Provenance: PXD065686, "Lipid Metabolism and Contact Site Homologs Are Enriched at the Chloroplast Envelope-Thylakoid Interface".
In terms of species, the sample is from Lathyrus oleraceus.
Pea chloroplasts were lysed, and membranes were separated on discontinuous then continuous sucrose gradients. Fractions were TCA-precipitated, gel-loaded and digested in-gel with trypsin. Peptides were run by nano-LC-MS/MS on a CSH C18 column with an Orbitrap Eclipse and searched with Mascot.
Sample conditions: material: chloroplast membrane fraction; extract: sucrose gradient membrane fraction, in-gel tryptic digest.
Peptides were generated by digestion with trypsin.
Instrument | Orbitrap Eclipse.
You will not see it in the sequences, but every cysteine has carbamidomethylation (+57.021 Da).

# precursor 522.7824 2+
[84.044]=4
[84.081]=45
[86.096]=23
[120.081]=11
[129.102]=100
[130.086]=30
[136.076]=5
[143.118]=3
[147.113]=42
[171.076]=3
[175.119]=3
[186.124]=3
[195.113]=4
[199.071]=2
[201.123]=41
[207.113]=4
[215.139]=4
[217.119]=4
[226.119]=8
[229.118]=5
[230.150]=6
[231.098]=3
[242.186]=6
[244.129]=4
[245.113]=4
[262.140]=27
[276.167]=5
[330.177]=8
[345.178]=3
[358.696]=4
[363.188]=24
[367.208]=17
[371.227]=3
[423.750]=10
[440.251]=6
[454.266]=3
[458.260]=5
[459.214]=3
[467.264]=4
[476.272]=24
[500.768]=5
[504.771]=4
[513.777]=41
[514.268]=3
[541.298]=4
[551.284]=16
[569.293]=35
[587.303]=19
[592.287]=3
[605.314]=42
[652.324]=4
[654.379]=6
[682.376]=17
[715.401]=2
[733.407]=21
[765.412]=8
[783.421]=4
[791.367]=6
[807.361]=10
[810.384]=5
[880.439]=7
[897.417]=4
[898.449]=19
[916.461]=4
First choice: [Gln->pyro-Glu]-QSLKELTDK
Probability correct: 99%
PTMs: cyclisation to pyroglutamate on the N-terminus
Elemental formula: C45H77N11O17
Theoretical neutral mass: 1043.5499 Da
Precursor error: +0.3 ppm
Share of listed intensity explained: 85%
Source protein: 16 kDa subunit of oxygen evolving system of photosystem II (psbQ, Q7Y1T5)
Species: Pisum sativum
Neutral mass: 1043.550 Da
Order not shown by the fragments: none
Identified fragments: 129.102 = y1-H2O; 84.081 = imm K-NH3; 147.113 = y1; 605.314 = y5; 513.777 = precursor-H2O++; 201.123 = internal SL; 569.293 = b5; 130.086 = y1-NH3; 262.140 = y2; 476.272 = y4; 363.188 = y3; 86.096 = imm L/I; 733.407 = y6; 587.303 = y5-H2O; 898.449 = b8; 682.376 = b6; 367.208 = y6++; 551.284 = b5-H2O; 423.750 = y7++; 765.412 = b7-H2O; 880.439 = b8-H2O; 440.251 = b4; 242.186 = internal LK; 654.379 = a6; 458.260 = y4-H2O; 783.421 = b7; 541.298 = a5; 244.129 = y2-H2O; 358.696 = y6-NH3++; 215.139 = internal LT; 245.113 = y2-NH3; 84.044 = a1; 467.264 = y8++; 371.227 = internal LKE; 171.076 = a2; 345.178 = y3-H2O; 514.268 = precursor-NH3++; 715.401 = y6-H2O; 199.071 = b2